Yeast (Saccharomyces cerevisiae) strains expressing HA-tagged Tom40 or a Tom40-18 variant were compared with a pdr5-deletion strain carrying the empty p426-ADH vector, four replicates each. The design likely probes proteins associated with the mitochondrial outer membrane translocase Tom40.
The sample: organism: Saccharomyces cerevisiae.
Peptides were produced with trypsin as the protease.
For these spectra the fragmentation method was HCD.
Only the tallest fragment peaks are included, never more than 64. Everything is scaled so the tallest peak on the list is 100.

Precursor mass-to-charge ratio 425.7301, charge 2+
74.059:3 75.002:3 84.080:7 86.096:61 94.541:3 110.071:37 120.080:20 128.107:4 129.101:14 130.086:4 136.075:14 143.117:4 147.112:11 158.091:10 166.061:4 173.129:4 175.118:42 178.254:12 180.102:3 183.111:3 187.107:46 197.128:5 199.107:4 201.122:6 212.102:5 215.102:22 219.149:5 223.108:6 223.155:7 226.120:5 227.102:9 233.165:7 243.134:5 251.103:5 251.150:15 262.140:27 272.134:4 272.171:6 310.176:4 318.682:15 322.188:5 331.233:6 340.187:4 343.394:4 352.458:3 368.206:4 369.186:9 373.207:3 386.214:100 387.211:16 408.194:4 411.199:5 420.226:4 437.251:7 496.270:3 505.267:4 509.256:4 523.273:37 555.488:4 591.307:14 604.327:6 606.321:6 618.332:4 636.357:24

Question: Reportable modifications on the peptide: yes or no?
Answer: No.

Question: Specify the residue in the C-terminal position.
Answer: Arginine, R.

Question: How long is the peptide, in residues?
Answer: 7 residues.

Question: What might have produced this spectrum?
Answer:
1. VDLHNPR - 0.98

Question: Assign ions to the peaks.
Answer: {"175.118": "y1", "272.171": "y2", "386.214": "y3", "523.273": "y4", "262.140": "y4^2", "636.357": "y5", "318.682": "y5^2", "215.102": "b2", "158.091": "y1-NH3", "368.206": "y3-H2O", "369.186": "y3-NH3", "310.176": "b3-H2O", "187.107": "a2", "212.102": "internal NP", "223.155": "internal LH-CO", "251.150": "internal LH", "86.096": "immonium L/I", "110.071": "immonium H"}

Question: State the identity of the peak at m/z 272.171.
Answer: m/z 272.171 is due to y2, that is, the last 2 residues (PR), charge 1+.

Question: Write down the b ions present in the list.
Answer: b2.

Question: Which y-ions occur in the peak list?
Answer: y1, y2, y3, y4 and y5.

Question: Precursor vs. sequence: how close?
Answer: The deviation from the calculated m/z of 425.7301 is -0.1 ppm.